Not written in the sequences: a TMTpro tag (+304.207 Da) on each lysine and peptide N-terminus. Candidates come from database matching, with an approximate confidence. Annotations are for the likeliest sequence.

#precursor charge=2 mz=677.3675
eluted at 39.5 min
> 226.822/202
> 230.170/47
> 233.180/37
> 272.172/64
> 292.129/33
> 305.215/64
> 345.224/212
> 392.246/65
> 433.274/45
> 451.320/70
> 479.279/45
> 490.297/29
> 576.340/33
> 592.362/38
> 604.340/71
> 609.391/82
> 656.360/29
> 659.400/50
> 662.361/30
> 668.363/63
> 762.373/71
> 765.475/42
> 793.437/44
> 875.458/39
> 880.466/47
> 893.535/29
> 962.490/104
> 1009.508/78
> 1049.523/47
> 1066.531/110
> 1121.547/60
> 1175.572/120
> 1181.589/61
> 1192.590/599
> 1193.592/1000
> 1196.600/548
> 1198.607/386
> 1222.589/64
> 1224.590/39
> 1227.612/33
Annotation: cleaved tag at 305.215; y3 at 345.224; b1 at 392.246; b2 at 479.279; b3 at 592.362; parent-H2O++ at 668.363; y8 at 762.373; b6 at 793.437; y9 at 875.458; b7 at 880.466; y10 at 962.490; b8 at 1009.508; b9 at 1066.531
Putative peptide: SSLGGSSEGIR 0.99
Modified residues: only the fixed ones | Monoisotopic mass: 1352.7220 Da | Precursor error: -1.2 ppm | Share of listed intensity explained: 20% | Bonds covered: 7 of 10 | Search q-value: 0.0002 | Protein's organism: Bdellovibrio bacteriovorus | Measured neutral mass: 1352.720 Da

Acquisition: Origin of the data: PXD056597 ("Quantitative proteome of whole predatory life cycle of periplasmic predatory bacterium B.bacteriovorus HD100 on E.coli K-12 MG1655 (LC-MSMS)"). The specimen is from Bdellovibrio bacteriovorus HD100. Recorded for this sample: strain: HD100 and K-12 MG1655; material: cell pellet; genotype: wild type; medium: Ca/HEPES buffer. Proteolytic enzyme: trypsin. Acquisition was done on Orbitrap Fusion Lumos.